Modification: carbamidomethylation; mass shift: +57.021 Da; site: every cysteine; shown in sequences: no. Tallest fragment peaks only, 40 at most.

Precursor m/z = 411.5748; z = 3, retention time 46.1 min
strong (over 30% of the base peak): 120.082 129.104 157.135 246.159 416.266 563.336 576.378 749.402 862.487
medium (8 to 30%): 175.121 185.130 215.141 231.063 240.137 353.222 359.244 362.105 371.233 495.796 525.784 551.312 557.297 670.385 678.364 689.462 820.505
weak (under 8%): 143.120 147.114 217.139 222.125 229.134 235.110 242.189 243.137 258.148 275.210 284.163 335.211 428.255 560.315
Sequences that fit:
1) Q(deam)IKLADFGLAR - probable, 90%
2) Q(deam)LKIADFGLAR - outside chance, 10%
The sequence fits with Ile and with Leu.
Molecular formula: C56H93N15O16 | Monoisotopic mass: 1231.6925 Da | Precursor mass error: +8.2 ppm | Intensity explained: 65% | Bond coverage: 9 of 10 | Measured neutral mass: 1231.703 Da
Fragment matches under the best match:
m/z 120.082: F immonium
m/z 157.135: internal LA-CO
m/z 175.121: y1
m/z 185.130: internal LA
m/z 215.141: a2
m/z 229.134: y2-NH3
m/z 242.189: internal IK
m/z 243.137: b2
m/z 246.159: y2
m/z 353.222: b3-H2O
m/z 359.244: y3
m/z 371.233: b3
m/z 416.266: y4
m/z 428.255: internal KLAD
m/z 495.796: y9^2
m/z 563.336: y5
m/z 670.385: b6
m/z 678.364: y6
m/z 749.402: y7
m/z 862.487: y8

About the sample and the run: Taxonomy: Homo sapiens. Acquired with HCD fragmentation.